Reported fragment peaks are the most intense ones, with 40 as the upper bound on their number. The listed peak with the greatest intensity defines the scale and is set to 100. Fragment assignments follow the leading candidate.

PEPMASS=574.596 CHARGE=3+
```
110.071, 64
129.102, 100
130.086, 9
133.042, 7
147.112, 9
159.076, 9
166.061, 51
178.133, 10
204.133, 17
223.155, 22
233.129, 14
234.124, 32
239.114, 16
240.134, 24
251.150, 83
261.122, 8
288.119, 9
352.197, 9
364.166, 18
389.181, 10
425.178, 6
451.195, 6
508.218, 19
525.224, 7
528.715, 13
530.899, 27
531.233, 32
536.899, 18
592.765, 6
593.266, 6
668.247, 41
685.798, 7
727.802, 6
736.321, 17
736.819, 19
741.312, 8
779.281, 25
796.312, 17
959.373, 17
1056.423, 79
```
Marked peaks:
147.112: y1
204.133: y2
364.166: y3
451.195: y4
508.218: y5
668.247: y6
796.312: y7
959.373: y8
1056.423: y9
528.715: y9++
592.765: y10++
685.798: y12++
736.321: y13++
536.899: y14+++
251.150: b2
352.197: b3
129.102: y1-H2O
130.086: y1-NH3
779.281: y7-NH3
727.802: y13-NH3++
223.155: a2
159.076: internal-TG
233.129: internal-PY-CO
239.114: internal-HT
261.122: internal-PY
288.119: internal-TGE
389.181: internal-PYQ
425.178: internal-HTGE
110.071: imm. H
133.042: imm. C(cam)
593.266: y10++ isotope
736.819: y13++ isotope
Leading candidate: IHTGEKPYQC(+57.02)GSC(+57.02)GK
P(correct): 99%
Modified residues: carbamidomethylation on C10 and carbamidomethylation on C13
Formula: C71H112N22O24S2
Bonds covered: 13 of 14
Neutral mass: 1720.766 Da
Order not shown by the fragments: G4-E5

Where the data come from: Experimental condition: run type: standard. Fragment ions were generated by HCD. The peptides are synthetic standards.